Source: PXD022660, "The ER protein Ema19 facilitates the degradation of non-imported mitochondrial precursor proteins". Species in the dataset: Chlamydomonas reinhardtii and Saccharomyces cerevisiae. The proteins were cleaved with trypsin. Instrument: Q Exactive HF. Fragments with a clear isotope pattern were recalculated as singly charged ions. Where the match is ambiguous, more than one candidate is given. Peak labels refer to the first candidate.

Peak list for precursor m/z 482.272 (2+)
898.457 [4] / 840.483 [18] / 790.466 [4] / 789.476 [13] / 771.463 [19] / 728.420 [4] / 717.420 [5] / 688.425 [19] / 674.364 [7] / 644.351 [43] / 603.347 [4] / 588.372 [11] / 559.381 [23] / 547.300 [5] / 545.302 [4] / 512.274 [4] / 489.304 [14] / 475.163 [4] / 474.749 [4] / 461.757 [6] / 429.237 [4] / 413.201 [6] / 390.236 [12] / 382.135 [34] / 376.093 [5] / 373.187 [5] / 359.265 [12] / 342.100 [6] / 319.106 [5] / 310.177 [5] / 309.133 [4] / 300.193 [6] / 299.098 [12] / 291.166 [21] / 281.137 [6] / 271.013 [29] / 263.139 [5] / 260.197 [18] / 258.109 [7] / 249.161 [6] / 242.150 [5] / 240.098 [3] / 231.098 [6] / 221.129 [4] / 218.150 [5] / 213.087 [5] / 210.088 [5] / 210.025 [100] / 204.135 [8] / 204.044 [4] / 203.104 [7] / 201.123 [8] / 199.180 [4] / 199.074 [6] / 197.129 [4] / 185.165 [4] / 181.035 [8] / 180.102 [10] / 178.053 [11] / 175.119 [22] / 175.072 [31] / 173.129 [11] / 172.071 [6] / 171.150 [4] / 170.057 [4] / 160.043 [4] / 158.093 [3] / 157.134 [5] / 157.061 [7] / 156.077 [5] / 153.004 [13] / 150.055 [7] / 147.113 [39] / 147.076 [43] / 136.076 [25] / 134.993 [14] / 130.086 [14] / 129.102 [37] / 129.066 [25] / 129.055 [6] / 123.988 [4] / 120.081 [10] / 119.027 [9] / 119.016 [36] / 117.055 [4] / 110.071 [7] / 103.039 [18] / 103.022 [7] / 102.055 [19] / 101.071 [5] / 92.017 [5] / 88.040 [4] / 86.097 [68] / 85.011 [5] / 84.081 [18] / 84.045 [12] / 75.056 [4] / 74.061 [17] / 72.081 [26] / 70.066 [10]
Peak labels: imm L/I = 86.097 | a2 = 147.076 | y1 = 147.113 | y1-H2O = 129.102 | b2 = 175.072 | imm V = 72.081 | y5 = 559.381 | y6 = 688.425 | y7-H2O = 771.463 | imm E = 102.055 | y2 = 260.197 | imm K-NH3 = 84.081 | imm T = 74.061 | y1-NH3 = 130.086 | y7 = 789.476 | y3 = 359.265 | imm E-H2O = 84.045 | b2-H2O = 157.061 | b3-H2O = 258.109 | int. SIV = 300.193 | int. ESIV = 429.237
Possible identities: {"SSTESIVLK": "99%"}
Mods: none | Elemental formula: C41H74N10O16 | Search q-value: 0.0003 | From protein: ADP-ribosylation factor guanine nucleotide-exchange factor SEC7 (SEC7, P11075) | Protein positions: 1437-1445 | Precursor neutral mass: 962.529 Da